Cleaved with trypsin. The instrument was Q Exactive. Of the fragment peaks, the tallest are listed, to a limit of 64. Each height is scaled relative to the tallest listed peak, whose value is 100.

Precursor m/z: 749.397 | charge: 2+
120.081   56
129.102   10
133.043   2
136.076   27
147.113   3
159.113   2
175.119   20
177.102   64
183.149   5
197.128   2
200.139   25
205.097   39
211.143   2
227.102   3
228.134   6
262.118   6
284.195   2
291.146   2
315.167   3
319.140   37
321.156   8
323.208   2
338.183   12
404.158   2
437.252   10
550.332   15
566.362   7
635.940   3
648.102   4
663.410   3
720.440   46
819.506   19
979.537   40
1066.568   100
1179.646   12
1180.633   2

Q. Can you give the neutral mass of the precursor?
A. Neutral mass = 2 × (m/z − 1.00728) = 1496.779 Da.

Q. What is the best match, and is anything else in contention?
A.
1. GFNISC[Carbamidomethyl]VGIIVYR: very high, 99%

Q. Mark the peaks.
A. 120.081 F immonium | 133.043 C(cam) immonium | 136.076 Y immonium | 175.119 y1 | 177.102 a2 | 200.139 int NI-CO | 205.097 b2 | 228.134 int NI | 262.118 int FN | 284.195 int GII | 291.146 a3 | 315.167 int NIS | 319.140 b3 | 321.156 y2-NH3 | 338.183 y2 | 404.158 int SC[Carbamidomethyl]VG | 437.252 y3 | 550.332 y4 | 663.410 y5 | 720.440 y6 | 819.506 y7 | 979.537 y8 | 1066.568 y9 | 1179.646 y10

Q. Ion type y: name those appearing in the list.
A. y1, y2, y3, y4, y5, y6, y7, y8, y9 and y10.